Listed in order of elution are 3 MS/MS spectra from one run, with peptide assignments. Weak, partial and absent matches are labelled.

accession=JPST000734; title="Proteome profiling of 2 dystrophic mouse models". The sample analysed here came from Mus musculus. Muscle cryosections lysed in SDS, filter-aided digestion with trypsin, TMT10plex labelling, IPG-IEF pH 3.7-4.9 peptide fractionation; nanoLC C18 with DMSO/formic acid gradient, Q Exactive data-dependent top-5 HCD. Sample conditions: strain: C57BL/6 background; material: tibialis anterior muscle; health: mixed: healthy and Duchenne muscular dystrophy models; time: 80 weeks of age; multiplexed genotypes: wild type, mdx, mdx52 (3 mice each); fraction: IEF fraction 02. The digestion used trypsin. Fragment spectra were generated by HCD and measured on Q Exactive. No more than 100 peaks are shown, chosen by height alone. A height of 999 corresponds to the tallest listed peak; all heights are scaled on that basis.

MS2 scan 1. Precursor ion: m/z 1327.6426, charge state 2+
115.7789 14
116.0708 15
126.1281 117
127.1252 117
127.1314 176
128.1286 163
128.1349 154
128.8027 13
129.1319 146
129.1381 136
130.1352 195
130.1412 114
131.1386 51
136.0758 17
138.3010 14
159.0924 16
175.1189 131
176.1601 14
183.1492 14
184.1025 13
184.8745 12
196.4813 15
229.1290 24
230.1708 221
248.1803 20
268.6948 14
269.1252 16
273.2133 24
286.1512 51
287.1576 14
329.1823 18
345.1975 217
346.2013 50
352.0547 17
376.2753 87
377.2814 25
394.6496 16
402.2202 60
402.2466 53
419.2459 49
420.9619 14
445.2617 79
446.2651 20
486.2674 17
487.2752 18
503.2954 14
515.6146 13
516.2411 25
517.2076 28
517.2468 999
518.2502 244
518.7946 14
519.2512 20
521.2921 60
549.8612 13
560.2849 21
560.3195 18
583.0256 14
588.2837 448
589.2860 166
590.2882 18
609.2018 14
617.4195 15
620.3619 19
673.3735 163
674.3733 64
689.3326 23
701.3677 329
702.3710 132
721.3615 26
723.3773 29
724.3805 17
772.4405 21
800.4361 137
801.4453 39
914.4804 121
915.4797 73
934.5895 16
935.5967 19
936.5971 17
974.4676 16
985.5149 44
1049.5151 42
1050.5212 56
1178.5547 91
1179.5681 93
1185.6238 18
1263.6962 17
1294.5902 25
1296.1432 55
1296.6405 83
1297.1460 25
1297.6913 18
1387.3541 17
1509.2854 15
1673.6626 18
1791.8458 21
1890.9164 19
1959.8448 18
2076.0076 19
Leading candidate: [TMT6plex]-DGDAIVNAQAIDEGWM[Oxidation]YGTVQR (0.98)
Modifications: a TMT 6/10/11-plex tag on the N-terminus and oxidation on M16
Calculated mass: 2653.2645 Da
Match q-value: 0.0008
Order not shown by the fragments: Q9-I11, D12-M16, V20-Q21
Marked peaks: y1 = 175.1189, y3 = 402.2466, y4 = 503.2954, y5 = 560.3195, y6 = 723.3773, b1 = 345.1975, b2 = 402.2202, b3 = 517.2468, b4 = 588.2837, b5 = 701.3677, b6 = 800.4361, b7 = 914.4804, b8 = 985.5149, b11 = 1297.6913, y2-NH3 = 286.1512, y4-NH3 = 486.2674, y9-CH4SO = 1049.5151, y10-CH4SO = 1178.5547, a4 = 560.2849, a5 = 673.3735, a6 = 772.4405, internal TVQ = 329.1823, Y immonium = 136.0758, W immonium = 159.0924, intact tag = 230.1708, tag reporter = 126.1281, tag reporter = 127.1252, tag reporter = 127.1314, tag reporter = 128.1286, tag reporter = 128.1349, tag reporter = 129.1319, tag reporter = 129.1381, tag reporter = 130.1352, tag reporter = 130.1412, tag reporter = 131.1386, y2-NH3 iso1 = 287.1576, b1 iso1 = 346.2013, b3 iso1 = 518.2502, b3 iso2 = 519.2512, b4 iso1 = 589.2860, b4 iso2 = 590.2882, a5 iso1 = 674.3733, b5 iso1 = 702.3710, y6 iso1 = 724.3805, b6 iso1 = 801.4453, b7 iso1 = 915.4797, y10-CH4SO iso1 = 1179.5681

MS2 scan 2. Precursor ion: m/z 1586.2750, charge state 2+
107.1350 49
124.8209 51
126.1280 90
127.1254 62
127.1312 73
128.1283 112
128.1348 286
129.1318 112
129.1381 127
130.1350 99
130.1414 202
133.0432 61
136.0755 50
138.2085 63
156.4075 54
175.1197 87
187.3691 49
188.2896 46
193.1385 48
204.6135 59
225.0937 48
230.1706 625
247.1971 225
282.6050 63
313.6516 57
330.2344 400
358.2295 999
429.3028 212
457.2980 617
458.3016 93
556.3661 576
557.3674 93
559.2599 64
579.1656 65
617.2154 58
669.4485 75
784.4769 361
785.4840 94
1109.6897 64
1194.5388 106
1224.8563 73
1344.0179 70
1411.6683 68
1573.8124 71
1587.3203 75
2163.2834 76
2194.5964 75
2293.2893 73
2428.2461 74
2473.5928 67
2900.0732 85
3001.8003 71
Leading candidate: [TMT6plex]-QVVIDGETC[Carbamidomethyl]LLDILDTAGQEEYSAM[Oxidation]R (0.60)
Marked peaks: y1 = 175.1197, y21++ = 1194.5388, b1 = 358.2295, b2 = 457.2980, b3 = 556.3661, b4 = 669.4485, b5 = 784.4769, a1 = 330.2344, a2 = 429.3028, C(cam) immonium = 133.0432, Y immonium = 136.0755, intact tag = 230.1706, tag reporter = 126.1280, tag reporter = 127.1254, tag reporter = 127.1312, tag reporter = 128.1283, tag reporter = 128.1348, tag reporter = 129.1318, tag reporter = 129.1381, tag reporter = 130.1350, tag reporter = 130.1414, b2 iso1 = 458.3016, b3 iso1 = 557.3674, b5 iso1 = 785.4840

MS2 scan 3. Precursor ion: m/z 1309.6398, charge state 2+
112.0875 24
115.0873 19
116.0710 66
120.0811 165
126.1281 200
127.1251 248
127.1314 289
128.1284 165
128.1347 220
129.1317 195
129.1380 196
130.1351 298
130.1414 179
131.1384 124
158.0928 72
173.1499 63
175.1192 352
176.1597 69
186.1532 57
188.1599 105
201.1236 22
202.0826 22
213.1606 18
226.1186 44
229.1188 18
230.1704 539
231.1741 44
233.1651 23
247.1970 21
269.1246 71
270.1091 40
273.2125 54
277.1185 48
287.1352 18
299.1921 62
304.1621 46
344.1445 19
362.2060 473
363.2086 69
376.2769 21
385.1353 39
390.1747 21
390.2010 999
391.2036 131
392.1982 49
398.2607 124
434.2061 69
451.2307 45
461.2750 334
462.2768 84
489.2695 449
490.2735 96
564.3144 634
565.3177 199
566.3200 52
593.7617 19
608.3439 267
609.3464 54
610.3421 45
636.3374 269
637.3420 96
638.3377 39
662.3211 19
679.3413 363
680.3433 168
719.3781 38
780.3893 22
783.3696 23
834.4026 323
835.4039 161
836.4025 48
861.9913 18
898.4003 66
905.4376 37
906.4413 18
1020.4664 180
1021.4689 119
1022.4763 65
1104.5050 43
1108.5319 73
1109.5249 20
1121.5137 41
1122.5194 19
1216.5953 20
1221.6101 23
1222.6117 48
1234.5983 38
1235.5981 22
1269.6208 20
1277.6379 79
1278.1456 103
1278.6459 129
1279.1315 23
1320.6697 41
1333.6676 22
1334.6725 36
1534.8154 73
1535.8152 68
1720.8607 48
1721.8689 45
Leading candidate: [TMT6plex]-C[Carbamidomethyl]VFM[Oxidation]DADTLVLSNIDDLFER (0.99)
Modifications: a TMT 6/10/11-plex tag on the N-terminus, carbamidomethylation on C1 and oxidation on M4
Calculated mass: 2617.2607 Da
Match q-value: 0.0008
Order not shown by the fragments: A6-D7, T8-L9, S12-D15
Marked peaks: y1 = 175.1192, y2 = 304.1621, y3 = 451.2307, y4 = 564.3144, y5 = 679.3413, y9 = 1108.5319, y10 = 1221.6101, y11 = 1320.6697, y13 = 1534.8154, y15 = 1720.8607, b1 = 390.2010, b2 = 489.2695, b3 = 636.3374, b4 = 783.3696, b5 = 898.4003, y1-NH3 = 158.0928, y2-NH3 = 287.1352, y3-NH3 = 434.2061, y5-NH3 = 662.3211, b4-CH4SO = 719.3781, b5-CH4SO = 834.4026, b6-CH4SO = 905.4376, b7-CH4SO = 1020.4664, b8-CH4SO = 1121.5137, b9-CH4SO = 1234.5983, b10-CH4SO = 1333.6676, a1 = 362.2060, a2 = 461.2750, a3 = 608.3439, precursor-CH4SO++ = 1277.6379, internal LS = 201.1236, internal SN = 202.0826, internal LV = 213.1606, internal ID = 229.1188, internal FE = 277.1185, internal IDD = 344.1445, R-NH3 immonium = 112.0875, F immonium = 120.0811, intact tag = 230.1704, tag reporter = 126.1281, tag reporter = 127.1251, tag reporter = 127.1314, tag reporter = 128.1284, tag reporter = 128.1347, tag reporter = 129.1317, tag reporter = 129.1380, tag reporter = 130.1351, tag reporter = 130.1414, tag reporter = 131.1384, intact tag iso1 = 231.1741, a1 iso1 = 363.2086, b1 iso1 = 391.2036, a2 iso1 = 462.2768, b2 iso1 = 490.2735, y4 iso1 = 565.3177, y4 iso2 = 566.3200, a3 iso1 = 609.3464, b3 iso1 = 637.3420, y5 iso1 = 680.3433, b5-CH4SO iso1 = 835.4039, b5-CH4SO iso2 = 836.4025, b6-CH4SO iso1 = 906.4413, b7-CH4SO iso1 = 1021.4689, b7-CH4SO iso2 = 1022.4763, b8-CH4SO iso1 = 1122.5194, b9-CH4SO iso1 = 1235.5981, precursor-CH4SO++ iso1 = 1278.1456, precursor-CH4SO++ iso2 = 1278.6459, b10-CH4SO iso1 = 1334.6725, y13 iso1 = 1535.8152, y15 iso1 = 1721.8689